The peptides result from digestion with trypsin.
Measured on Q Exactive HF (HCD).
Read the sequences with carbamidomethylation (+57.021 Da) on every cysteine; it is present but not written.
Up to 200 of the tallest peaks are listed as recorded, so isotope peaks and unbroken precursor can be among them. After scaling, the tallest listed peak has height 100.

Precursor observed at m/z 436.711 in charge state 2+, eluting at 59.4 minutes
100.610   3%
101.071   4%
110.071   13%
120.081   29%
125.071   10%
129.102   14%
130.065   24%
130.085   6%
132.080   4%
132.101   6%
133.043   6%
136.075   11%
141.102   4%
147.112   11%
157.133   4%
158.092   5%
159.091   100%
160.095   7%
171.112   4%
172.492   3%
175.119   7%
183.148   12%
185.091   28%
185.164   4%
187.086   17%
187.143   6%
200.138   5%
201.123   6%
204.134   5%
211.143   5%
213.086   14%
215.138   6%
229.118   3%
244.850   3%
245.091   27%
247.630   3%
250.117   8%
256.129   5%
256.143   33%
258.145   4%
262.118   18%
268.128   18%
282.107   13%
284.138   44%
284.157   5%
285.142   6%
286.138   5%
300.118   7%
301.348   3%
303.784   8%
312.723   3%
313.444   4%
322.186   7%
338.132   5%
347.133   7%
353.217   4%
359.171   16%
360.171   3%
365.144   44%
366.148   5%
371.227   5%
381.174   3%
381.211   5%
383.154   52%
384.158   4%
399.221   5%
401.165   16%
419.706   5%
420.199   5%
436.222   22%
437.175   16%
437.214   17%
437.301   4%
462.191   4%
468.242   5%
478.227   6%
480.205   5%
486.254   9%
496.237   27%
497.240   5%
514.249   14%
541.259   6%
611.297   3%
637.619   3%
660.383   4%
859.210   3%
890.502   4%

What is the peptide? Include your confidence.
1. DPSTIPWG [secure, 98%]

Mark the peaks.
W immonium 159.091, W immonium isotope 160.095, a2 185.091, b2 213.086, y2 262.118, internal PST-H2O 268.128, b3-H2O 282.107, internal PST 286.138, b3 300.118, y3 359.171, y3 isotope 360.171, b4-H2O 383.154, b4-H2O isotope 384.158, internal PSTI 399.221, b4 401.165, a5 486.254, b5-H2O 496.237, b5-H2O isotope 497.240, b5 514.249, b6 611.297